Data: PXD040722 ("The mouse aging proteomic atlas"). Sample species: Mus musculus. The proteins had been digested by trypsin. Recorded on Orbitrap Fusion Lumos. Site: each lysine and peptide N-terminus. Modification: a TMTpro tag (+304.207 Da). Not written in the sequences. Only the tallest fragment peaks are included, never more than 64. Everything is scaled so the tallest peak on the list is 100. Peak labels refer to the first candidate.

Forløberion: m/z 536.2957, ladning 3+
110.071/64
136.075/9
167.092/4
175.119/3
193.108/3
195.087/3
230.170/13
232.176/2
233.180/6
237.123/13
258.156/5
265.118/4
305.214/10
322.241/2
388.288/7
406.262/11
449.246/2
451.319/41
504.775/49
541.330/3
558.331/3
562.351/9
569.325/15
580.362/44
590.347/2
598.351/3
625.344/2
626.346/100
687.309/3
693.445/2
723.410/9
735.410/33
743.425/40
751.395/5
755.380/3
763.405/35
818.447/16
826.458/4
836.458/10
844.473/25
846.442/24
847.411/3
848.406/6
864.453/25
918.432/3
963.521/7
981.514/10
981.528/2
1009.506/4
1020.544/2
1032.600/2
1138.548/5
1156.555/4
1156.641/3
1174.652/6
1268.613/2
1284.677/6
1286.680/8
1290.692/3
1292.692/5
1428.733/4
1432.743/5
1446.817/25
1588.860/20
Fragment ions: 451.319 = y1 +K, 580.362 = y2 +E, 743.425 = y3 +Y, 844.473 = y4 +T, 981.528 = y5 +H, 406.262 = b1 +T, 569.325 = b2 +Y, 626.346 = b3 +G, 763.405 = b4 +H, 864.453 = b5 +T, 1156.555 = b7 +YE, 562.351 = y2-H2O, 826.458 = y4-H2O, 963.521 = y5-H2O, 1020.544 = y6-H2O, 846.442 = b5-H2O, 1009.506 = b6-H2O, 1138.548 = b7-H2O, 541.330 = a2, 598.351 = a3, 735.410 = a4, 836.458 = a5, 167.092 = GH-CO internal, 195.087 = GH internal, 237.123 = TY-CO internal, 265.118 = TY internal, 110.071 = Imm-H, 136.075 = Imm-Y, 305.214 = tag ion
Matches:
  TYGHTYEK (99%)
Mods: only the fixed ones
Formula: C61[13C]14H113N13[15N]4O21
Error: +0.3 ppm
Cleavages seen: 7 of 7
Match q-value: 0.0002
Protein match: Brefeldin A-inhibited guanine nucleotide-exchange protein 1 (Arfgef1, G3X9K3)
Neutral mass: 1605.865 Da